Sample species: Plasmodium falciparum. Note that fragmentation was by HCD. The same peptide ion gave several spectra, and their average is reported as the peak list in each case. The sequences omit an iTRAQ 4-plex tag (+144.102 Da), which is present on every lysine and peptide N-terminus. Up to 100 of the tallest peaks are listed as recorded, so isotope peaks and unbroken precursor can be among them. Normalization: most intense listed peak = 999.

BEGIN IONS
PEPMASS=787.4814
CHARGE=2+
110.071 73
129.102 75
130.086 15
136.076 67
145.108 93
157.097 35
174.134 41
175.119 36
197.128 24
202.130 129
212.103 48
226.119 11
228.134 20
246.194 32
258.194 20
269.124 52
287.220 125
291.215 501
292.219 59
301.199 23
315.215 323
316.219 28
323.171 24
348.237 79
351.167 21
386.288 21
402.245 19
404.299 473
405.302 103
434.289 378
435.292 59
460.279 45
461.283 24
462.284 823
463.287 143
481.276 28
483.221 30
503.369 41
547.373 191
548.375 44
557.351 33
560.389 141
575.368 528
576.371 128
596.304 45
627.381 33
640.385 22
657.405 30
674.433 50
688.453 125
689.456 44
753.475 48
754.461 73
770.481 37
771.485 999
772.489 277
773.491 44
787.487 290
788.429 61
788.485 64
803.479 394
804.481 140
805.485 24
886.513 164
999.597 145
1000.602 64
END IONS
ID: GLFIIDPNGVIK, 99%
Mods: only the fixed ones
Formula: C69[13C]6H124N16[15N]2O18
Matched intensity: 89%
Cleavages seen: 11 of 11
Order taken from the database: none
Fragment annotation: y1 291.22 | y2 404.30 | y3 503.37 | y4 560.39 | y5 674.43 | y6 771.49 | y7 886.51 | y8 999.60 | b1 202.13 | b2 315.22 | b3 462.28 | b4 575.37 | b5 688.45 | b6 803.48 | y2-18 386.29 | y5-17 657.41 | y6-17 754.46 | a1 174.13 | a2 287.22 | a3 434.29 | a4 547.37 | p(2+) 787.49 | GV-28 internal 129.10 | GV internal 157.10 | PN internal 212.10 | PNG internal 269.12 | PNGVI internal 481.28 | intact tag 145.11 | y1 13C 292.22 | b2 13C 316.22 | y2 13C 405.30 | a3 13C 435.29 | b3 13C 463.29 | a4 13C 548.38 | b4 13C 576.37 | b5 13C 689.46 | y6 13C 772.49 | y6 13C2 773.49 | b6 13C 804.48 | b6 13C2 805.49 | y8 13C 1000.60